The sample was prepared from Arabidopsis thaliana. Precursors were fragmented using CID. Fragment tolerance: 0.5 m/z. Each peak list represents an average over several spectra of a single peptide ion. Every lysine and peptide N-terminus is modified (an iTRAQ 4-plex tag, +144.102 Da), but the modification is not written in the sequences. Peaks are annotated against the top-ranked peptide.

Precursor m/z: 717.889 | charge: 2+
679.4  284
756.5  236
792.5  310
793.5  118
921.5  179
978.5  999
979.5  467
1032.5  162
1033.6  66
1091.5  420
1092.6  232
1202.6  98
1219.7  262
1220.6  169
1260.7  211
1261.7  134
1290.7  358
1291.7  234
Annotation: [(679.4, "y(5)"), (792.5, "y(6) +I"), (921.5, "y(7) +E"), (978.5, "y(8) +G"), (1091.5, "y(9) +L"), (1219.7, "y(10) +Q"), (756.5, "b(6)"), (1032.5, "b(8) +FE"), (1260.7, "b(10) +LD"), (1202.6, "y(10)-NH3"), (793.5, "y(6) 13C"), (979.5, "y(8) 13C"), (1033.6, "b(8) 13C"), (1092.6, "y(9) 13C"), (1220.6, "y(10) 13C"), (1261.7, "b(10) 13C")]
Leading candidate: AQLGEIFELDR, very strong, 99%
Mods: only the fixed ones | Matched intensity: 88% | Backbone bonds with an ion: 8 of 10 | Residues whose order the peaks leave open: F7-E8, L9-D10